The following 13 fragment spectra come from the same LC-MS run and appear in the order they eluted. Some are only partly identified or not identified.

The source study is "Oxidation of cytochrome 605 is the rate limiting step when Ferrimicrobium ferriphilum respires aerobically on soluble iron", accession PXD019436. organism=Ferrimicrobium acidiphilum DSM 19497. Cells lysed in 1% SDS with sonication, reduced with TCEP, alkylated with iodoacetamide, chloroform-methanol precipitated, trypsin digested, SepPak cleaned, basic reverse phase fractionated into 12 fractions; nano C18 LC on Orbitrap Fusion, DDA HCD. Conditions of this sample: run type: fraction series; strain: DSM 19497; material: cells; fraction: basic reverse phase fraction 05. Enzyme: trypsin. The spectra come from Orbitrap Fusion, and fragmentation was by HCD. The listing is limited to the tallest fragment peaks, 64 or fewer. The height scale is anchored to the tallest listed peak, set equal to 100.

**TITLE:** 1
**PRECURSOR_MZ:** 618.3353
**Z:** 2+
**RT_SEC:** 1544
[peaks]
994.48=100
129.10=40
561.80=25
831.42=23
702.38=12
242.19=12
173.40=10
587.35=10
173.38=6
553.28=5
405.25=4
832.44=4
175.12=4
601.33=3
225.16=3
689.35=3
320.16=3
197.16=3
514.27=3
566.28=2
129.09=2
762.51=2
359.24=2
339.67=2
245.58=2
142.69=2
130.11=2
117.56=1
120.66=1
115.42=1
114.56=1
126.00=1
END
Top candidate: KIATFEGDAGVK 60% / another sequence or form 40%
Annotation:
994.48 y10
242.19 b2
129.10 y1-18
225.16 b2-17
320.16 int. ATF
130.11 y1-18 isotope

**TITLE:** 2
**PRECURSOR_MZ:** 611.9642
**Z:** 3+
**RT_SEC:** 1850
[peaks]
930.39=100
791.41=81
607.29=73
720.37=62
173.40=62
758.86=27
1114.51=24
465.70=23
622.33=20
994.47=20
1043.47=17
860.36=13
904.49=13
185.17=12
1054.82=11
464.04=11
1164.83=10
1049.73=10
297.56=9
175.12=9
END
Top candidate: ADRENSEGAIALSMVDR 90%
PTMs: none
Intensity explained: 66%
Annotation:
175.12 y1
607.29 y5
720.37 y6
791.41 y7
904.49 y8
930.39 b9
465.70 b9(2+)
1043.47 b10
1114.51 b11

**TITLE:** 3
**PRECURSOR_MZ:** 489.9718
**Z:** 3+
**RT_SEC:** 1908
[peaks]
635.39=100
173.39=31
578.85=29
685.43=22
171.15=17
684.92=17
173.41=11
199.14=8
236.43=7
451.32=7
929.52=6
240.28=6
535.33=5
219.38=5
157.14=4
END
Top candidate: VVLSSLRPSALVAR 90%
PTMs: none
Intensity explained: 64%
Annotation:
535.33 y10(2+)
578.85 y11(2+)
635.39 y12(2+)
684.92 y13(2+)
199.14 b2
171.15 a2

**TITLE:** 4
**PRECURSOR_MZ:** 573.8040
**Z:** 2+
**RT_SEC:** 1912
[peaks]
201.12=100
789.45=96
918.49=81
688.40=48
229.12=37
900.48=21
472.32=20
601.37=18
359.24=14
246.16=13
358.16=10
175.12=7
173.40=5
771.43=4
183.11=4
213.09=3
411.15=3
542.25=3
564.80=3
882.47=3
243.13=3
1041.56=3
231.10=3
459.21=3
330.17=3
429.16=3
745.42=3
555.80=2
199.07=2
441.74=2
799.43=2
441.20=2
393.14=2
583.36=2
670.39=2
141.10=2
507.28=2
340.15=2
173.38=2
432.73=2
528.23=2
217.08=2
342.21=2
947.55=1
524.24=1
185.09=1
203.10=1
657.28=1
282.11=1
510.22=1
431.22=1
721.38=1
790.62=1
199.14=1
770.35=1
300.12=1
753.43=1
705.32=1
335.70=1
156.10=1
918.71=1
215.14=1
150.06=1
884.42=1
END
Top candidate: DLETSELLAR 99%
PTMs: none
Intensity explained: 90%
Annotation:
175.12 y1
246.16 y2
359.24 y3
472.32 y4
601.37 y5
688.40 y6
789.45 y7
918.49 y8
229.12 b2
358.16 b3
459.21 b4
342.21 y3-17
583.36 y5-18
670.39 y6-18
335.70 y6-18(2+)
771.43 y7-18
900.48 y8-18
507.28 y9-18(2+)
340.15 b3-18
441.20 b4-18
528.23 b5-18
657.28 b6-18
770.35 b7-18
201.12 a2
330.17 a3
431.22 a4
564.80 precursor-18(2+)
199.07 int. SE-18
203.10 int. ET-28
213.09 int. ET-18
215.14 int. LE-28
217.08 int. SE
231.10 int. ET
243.13 int. LE

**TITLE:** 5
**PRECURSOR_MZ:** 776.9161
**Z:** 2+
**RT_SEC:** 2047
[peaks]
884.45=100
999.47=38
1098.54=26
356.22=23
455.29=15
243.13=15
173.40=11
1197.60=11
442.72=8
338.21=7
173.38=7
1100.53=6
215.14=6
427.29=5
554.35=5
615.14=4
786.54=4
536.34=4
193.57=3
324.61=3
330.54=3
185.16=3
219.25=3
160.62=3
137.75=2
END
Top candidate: ELLVVDPPEGESLR 90%
PTMs: none
Intensity explained: 83%
Annotation:
884.45 y8
442.72 y8(2+)
999.47 y9
1098.54 y10
1197.60 y11
243.13 b2
356.22 b3
455.29 b4
554.35 b5
338.21 b3-18
536.34 b5-18
215.14 a2
427.29 a4

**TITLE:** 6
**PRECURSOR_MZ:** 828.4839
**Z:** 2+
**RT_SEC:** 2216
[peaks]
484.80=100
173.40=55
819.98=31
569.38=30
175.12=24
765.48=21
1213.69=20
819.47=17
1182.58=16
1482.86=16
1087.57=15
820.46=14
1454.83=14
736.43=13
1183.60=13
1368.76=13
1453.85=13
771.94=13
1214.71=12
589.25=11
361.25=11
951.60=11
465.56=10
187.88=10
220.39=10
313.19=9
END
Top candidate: IAAGLFDSVGRPLALR 90%
PTMs: none
Intensity explained: 64%
Annotation:
175.12 y1
569.38 y5
484.80 y9(2+)
736.43 y14(2+)
771.94 y15(2+)
313.19 b4
1087.57 b11
1368.76 b14
765.48 y7-17
1213.69 y11-17
1453.85 y14-18
1454.83 y14-17
819.47 precursor-18(2+)
819.98 precursor-17(2+)

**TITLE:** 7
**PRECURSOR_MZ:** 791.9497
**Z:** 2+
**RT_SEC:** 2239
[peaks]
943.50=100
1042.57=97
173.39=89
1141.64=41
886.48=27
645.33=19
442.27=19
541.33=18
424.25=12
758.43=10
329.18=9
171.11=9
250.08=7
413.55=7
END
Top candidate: VAASLVVGGALGNLADR 99%
PTMs: none
Intensity explained: 78%
Annotation:
645.33 y6
758.43 y7
886.48 y9
943.50 y10
1042.57 y11
1141.64 y12
171.11 b2
329.18 b4
442.27 b5
541.33 b6
424.25 b5-18

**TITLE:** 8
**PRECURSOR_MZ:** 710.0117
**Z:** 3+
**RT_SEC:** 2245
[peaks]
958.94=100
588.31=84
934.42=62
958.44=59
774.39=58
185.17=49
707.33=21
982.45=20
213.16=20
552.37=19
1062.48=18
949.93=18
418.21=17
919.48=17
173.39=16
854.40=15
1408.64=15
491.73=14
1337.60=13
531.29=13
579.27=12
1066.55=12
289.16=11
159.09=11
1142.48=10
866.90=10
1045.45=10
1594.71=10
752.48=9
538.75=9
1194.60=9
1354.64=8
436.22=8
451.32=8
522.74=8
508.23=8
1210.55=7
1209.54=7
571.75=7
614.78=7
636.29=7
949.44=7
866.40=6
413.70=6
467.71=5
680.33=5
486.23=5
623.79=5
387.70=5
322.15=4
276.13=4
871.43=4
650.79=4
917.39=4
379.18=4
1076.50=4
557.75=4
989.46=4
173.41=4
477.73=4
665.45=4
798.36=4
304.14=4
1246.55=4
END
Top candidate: LVPSHWAGAFQC(+57.02)WGIENR 99%
PTMs: carbamidomethylation on C12
Intensity explained: 76%
Annotation:
289.16 y2
418.21 y3
531.29 y4
588.31 y5
774.39 y6
387.70 y6(2+)
934.42 y7
467.71 y7(2+)
1062.48 y8
1209.54 y9
1337.60 y11
1408.64 y12
1594.71 y13
866.40 y14(2+)
958.44 y16(2+)
213.16 b2
919.48 b9
1066.55 b10
1194.60 b11
1354.64 b12
379.18 y6-17(2+)
917.39 y7-17
1045.45 y8-17
522.74 y8-18(2+)
949.44 y16-18(2+)
949.93 y16-17(2+)
185.17 a2
276.13 int. FQ
304.14 int. PSH-18
322.15 int. PSH
508.23 int. PSHW
579.27 int. PSHWA
636.29 int. PSHWAG
159.09 Imm-W
866.90 y14(2+) isotope
958.94 y16(2+) isotope
1210.55 y9 isotope

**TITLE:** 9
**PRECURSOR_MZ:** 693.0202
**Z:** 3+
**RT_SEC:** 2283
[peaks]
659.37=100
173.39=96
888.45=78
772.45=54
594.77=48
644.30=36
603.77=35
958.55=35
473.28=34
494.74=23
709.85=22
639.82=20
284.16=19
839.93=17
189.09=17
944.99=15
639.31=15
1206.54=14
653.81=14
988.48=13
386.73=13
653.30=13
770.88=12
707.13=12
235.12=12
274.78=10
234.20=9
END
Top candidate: TSLPHWHEMSVIWGQLR 99%
PTMs: none
Intensity explained: 75%
Annotation:
473.28 y4
659.37 y5
772.45 y6
386.73 y6(2+)
958.55 y8
839.93 y13(2+)
888.45 y14(2+)
944.99 y15(2+)
189.09 b2
988.48 b8
494.74 b8(2+)
1206.54 b10
603.77 b10(2+)
653.30 b11(2+)
709.85 b12(2+)
284.16 b3-18
594.77 b10-18(2+)
644.30 b11-18(2+)

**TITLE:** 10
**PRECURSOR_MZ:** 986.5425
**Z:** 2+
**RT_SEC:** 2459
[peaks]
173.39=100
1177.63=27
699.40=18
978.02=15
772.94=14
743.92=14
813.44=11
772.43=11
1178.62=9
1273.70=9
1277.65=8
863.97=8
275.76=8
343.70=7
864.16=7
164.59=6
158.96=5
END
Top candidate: LDVTGPLVNHLNPLQWR 90%
PTMs: none
Intensity explained: 38%
Annotation:
699.40 y5
813.44 y6
1177.63 y9
743.92 y12(2+)
772.43 y13(2+)
1273.70 b12
772.94 y13(2+) isotope

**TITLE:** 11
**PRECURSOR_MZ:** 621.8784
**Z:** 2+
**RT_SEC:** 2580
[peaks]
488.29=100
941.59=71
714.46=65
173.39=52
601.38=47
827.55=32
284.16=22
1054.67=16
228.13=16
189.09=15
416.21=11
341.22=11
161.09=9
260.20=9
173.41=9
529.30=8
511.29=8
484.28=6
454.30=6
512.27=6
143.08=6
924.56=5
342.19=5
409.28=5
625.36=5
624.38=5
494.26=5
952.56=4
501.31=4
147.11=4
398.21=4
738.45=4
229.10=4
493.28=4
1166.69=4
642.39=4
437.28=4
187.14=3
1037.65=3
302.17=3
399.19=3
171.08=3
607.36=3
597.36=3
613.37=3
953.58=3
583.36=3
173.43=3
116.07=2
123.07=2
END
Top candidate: STINLLIPMLK 99%
PTMs: none
Intensity explained: 80%
Annotation:
147.11 y1
260.20 y2
488.29 y4
601.38 y5
714.46 y6
827.55 y7
941.59 y8
1054.67 y9
189.09 b2
302.17 b3
416.21 b4
529.30 b5
642.39 b6
924.56 y8-17
1037.65 y9-17
171.08 b2-18
284.16 b3-18
398.21 b4-18
399.19 b4-17
511.29 b5-18
512.27 b5-17
624.38 b6-18
625.36 b6-17
161.09 a2
613.37 precursor-17(2+)
228.13 int. IN
229.10 int. PM
341.22 int. INL
342.19 int. IPM
454.30 int. INLL

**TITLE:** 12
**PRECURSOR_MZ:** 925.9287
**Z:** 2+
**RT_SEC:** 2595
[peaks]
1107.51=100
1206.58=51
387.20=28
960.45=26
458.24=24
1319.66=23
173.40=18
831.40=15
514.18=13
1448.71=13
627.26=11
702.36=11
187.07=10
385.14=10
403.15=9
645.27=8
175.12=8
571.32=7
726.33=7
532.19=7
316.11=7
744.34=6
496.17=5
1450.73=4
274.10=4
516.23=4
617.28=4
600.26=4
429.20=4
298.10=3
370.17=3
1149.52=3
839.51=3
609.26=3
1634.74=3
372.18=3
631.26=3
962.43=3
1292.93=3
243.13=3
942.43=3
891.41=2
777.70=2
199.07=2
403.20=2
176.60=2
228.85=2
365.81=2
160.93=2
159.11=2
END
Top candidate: ESGEELVFEEMLAPDR 99%
PTMs: none
Intensity explained: 86%
Annotation:
175.12 y1
387.20 y3
458.24 y4
571.32 y5
702.36 y6
831.40 y7
960.45 y8
1107.51 y9
1206.58 y10
1319.66 y11
1448.71 y12
274.10 b3
403.15 b4
532.19 b5
645.27 b6
744.34 b7
891.41 b8
370.17 y3-17
942.43 y8-18
199.07 b2-18
385.14 b4-18
514.18 b5-18
627.26 b6-18
726.33 b7-18
617.28 a6
187.07 int. GE
243.13 int. EL
298.10 int. GEE-18
316.11 int. GEE
372.18 int. EEL
429.20 int. GEEL

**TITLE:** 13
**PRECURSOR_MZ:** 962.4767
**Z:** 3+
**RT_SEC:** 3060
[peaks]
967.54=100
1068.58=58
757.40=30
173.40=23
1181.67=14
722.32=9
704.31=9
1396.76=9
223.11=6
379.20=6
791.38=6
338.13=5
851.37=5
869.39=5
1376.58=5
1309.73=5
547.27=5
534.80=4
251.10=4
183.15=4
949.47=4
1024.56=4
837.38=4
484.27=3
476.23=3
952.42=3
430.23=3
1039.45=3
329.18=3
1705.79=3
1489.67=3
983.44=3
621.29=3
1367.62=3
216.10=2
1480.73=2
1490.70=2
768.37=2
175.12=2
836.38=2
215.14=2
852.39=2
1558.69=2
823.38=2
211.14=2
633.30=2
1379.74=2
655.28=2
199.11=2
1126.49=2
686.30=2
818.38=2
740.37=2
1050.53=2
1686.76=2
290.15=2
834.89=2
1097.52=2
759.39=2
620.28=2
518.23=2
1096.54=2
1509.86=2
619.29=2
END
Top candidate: SYSPTWFTYNELSQITPLPIAWDR 99%
PTMs: none
Intensity explained: 78%
Annotation:
175.12 y1
290.15 y2
476.23 y3
547.27 y4
757.40 y6
379.20 y6(2+)
967.54 y8
484.27 y8(2+)
1068.58 y9
534.80 y9(2+)
1181.67 y10
1309.73 y11
1396.76 y12
251.10 b2
338.13 b3
722.32 b6
869.39 b7
1376.58 b11
1489.67 b12
740.37 y6-17
1379.74 y12-17
518.23 b5-18
704.31 b6-18
851.37 b7-18
952.42 b8-18
1558.69 b13-18
1686.76 b14-18
223.11 a2
183.15 int. PL-28
199.11 int. PT
211.14 int. PL
215.14 int. IT
216.10 int. SQ
329.18 int. LSQ
430.23 int. SQIT
633.30 int. PTWFT